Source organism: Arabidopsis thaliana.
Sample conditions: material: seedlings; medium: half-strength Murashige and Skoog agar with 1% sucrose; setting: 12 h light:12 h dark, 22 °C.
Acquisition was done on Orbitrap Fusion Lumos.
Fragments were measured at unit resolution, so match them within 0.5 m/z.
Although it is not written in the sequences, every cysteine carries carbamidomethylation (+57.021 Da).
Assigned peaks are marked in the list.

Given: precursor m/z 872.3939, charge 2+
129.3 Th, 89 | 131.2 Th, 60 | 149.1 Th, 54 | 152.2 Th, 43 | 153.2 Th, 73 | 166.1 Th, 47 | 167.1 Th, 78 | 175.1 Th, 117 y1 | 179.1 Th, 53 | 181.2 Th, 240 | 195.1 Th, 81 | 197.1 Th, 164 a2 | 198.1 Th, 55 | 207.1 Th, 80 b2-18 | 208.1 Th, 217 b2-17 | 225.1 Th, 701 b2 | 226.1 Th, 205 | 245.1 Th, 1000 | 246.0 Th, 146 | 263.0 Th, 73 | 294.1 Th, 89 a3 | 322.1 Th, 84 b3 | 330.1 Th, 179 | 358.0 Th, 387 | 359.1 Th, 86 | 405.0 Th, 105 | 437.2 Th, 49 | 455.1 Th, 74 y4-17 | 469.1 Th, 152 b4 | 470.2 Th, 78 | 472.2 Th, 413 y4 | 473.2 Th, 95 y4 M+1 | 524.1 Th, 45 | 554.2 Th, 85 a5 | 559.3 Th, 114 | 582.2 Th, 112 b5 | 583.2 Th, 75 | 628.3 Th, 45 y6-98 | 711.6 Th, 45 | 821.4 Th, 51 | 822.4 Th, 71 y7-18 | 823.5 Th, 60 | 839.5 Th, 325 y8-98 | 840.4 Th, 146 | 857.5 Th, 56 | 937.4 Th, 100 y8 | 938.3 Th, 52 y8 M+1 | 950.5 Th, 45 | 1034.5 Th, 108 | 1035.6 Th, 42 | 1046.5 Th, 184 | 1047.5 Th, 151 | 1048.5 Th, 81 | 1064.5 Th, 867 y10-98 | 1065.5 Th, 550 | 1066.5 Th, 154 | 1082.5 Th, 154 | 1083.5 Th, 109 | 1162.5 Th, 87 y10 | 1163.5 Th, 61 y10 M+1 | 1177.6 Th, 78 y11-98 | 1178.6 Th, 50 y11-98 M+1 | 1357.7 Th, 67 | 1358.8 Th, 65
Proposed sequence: SHPM[Oxidation]IPQPNSS[Phospho]PSLR, 0.50 or SHPM[Oxidation]IPQPNS[Phospho]SPSLR, 0.45
Neutral mass: 1742.773 Da